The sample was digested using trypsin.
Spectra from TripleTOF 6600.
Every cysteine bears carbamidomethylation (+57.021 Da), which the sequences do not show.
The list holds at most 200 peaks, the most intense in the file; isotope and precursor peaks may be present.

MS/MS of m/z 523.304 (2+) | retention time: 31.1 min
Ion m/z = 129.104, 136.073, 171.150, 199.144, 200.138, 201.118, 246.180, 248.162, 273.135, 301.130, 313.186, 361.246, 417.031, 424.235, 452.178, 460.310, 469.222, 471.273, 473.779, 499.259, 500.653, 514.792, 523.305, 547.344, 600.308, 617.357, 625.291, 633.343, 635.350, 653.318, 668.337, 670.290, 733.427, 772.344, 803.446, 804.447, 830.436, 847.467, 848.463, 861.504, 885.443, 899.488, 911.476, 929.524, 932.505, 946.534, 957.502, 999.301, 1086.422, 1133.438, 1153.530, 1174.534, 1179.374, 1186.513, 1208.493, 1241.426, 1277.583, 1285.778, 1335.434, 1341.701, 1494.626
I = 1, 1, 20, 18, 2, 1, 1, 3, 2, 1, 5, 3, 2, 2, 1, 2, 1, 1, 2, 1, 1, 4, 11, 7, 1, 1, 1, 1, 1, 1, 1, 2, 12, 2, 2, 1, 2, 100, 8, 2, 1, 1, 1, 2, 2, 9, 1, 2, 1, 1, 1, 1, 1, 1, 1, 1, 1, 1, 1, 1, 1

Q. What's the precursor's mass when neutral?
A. Taking the proton mass 1.00728 off the m/z and then multiplying by 2 gives 1044.593 Da.

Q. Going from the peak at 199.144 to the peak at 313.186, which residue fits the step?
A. A difference of 114.042 is observed; it matches asparagine (N), residue mass 114.043.

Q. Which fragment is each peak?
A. 248.162 y2 +TK, 361.246 y3 +I, 460.310 y4 +V, 547.344 y5 +S, 733.427 y6 +W, 847.467 y7 +N, 424.235 y7++, 946.534 y8 +V, 473.779 y8++, 199.144 b2 +VV, 313.186 b3 +N, 499.259 b4 +W, 899.488 b8, 830.436 y7-NH3, 929.524 y8-NH3, 668.337 b6-NH3, 171.150 a2, 471.273 a4, 514.792 p-NH3++, 523.305 p++, 273.135 internal-NW-CO, 301.130 internal-NW, 848.463 y7 M+1

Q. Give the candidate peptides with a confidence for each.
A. VVNWSVITK
ID confidence: confident, 99%

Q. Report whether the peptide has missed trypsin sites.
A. Zero missed sites.

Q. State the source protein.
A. Fimbrin-5 like (CEY00_Acc13604, A0A2R6QWI0), residues 562 to 570.

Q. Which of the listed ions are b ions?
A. b2, b3, b4 and b8.

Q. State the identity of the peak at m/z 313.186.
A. It is b3 at m/z 313.186: the first 3 residues (VVN), charge 1+.